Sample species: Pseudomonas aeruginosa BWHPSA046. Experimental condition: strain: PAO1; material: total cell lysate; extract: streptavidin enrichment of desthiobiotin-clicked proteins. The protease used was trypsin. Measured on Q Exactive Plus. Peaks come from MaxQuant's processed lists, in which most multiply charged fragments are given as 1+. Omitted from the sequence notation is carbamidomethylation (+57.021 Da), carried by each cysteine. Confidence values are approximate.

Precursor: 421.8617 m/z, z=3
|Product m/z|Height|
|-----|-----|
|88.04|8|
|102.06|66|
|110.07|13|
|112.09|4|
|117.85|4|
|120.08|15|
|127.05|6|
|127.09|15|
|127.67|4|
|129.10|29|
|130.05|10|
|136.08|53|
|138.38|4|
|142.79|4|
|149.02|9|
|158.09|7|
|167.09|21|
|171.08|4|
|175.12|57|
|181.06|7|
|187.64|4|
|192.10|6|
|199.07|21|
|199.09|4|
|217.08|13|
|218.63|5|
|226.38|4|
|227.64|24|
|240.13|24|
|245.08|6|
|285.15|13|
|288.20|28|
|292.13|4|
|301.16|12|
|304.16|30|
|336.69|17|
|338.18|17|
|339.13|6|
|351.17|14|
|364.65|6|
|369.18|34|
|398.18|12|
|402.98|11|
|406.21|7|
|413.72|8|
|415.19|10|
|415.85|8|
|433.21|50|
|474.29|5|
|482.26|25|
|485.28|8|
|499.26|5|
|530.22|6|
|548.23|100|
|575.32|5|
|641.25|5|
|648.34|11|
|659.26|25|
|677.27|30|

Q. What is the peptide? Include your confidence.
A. EKEISEDEER
Confidence: almost certain
Alternatives: nothing close

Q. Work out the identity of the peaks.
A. 88.04 -> immonium D, 102.06 -> a1, 112.09 -> immonium R-NH3, 158.09 -> y1-NH3, 175.12 -> y1, 199.07 -> internal-SE-H2O, 217.08 -> internal-SE, 240.13 -> b2-H2O, 245.08 -> internal-ED, 285.15 -> b5-H2O++, 304.16 -> y2, 369.18 -> b3-H2O, 415.19 -> y3-H2O, 433.21 -> y3, 482.26 -> b4-H2O, 530.22 -> y4-H2O, 548.23 -> y4, 659.26 -> y5-H2O, 677.27 -> y5